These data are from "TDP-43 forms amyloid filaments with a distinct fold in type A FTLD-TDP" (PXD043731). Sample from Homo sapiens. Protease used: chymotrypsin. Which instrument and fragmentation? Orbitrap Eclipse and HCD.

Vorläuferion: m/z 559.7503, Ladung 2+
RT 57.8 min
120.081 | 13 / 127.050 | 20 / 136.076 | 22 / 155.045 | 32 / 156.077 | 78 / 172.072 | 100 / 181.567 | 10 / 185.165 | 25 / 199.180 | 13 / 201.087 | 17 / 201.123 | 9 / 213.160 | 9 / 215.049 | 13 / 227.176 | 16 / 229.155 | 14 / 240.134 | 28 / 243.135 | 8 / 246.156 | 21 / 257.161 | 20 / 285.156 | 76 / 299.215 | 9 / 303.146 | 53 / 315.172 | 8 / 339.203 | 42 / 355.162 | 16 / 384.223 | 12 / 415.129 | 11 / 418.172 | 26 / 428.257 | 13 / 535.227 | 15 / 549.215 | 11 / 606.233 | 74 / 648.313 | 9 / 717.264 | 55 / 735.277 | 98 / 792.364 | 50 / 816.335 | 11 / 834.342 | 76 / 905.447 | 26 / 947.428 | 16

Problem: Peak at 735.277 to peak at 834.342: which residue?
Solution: The separation is 99.065, consistent with valine (V) at residue mass 99.068.

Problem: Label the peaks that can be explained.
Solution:
156.077	y1
303.146	y2
418.172	y3
549.215	y4
606.233	y5
735.277	y6
834.342	y7
947.428	y8
172.072	b2
285.156	b3
384.223	b4
717.264	y6-18
816.335	y7-18
155.045	b2-17
257.161	a3
185.165	int LV-28
213.160	int LV
120.081	Imm-F

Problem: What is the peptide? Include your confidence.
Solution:
* GNLVEGMDFH | almost certain, 99%

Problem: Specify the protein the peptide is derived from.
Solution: Calcium/calmodulin-dependent protein kinase type II subunit beta (CAMK2B, Q13554), residues 574 to 583; number of other genes with the same peptide: 2.